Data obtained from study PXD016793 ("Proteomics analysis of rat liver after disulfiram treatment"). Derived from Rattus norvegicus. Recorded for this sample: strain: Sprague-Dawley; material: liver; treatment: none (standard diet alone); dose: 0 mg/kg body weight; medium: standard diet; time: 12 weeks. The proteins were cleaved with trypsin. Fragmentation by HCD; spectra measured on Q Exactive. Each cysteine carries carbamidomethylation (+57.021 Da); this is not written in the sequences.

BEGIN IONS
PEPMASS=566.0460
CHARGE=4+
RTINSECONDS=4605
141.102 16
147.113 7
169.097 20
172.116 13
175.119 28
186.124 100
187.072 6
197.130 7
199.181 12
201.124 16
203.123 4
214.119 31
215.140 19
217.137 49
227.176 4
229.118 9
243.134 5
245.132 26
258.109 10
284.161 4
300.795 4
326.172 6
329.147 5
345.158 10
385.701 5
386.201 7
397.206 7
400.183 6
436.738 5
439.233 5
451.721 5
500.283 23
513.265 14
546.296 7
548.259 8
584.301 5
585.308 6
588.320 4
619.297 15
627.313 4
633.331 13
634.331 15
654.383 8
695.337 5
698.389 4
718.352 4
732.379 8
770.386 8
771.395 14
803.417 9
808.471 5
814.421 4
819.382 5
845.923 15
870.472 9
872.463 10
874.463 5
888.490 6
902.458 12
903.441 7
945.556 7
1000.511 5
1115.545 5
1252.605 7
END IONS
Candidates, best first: {"NVMLLSTIHHDQPM(ox)KPLDR": 0.99}
Monoisotopic mass: 2260.1456 Da | Error: +4.1 ppm | Bond coverage: 11 of 18 | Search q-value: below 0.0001 | Measured neutral mass: 2260.155 Da
Explained peaks:
175.119 y1
186.124 a2
214.119 b2
326.172 internal PLD
345.158 b3
386.201 y3-NH3
436.738 y7^2
500.283 y4
695.337 y11^2
845.923 y14^2
872.463 y7
902.458 y15^2
1000.511 y8
1115.545 y9
1252.605 y10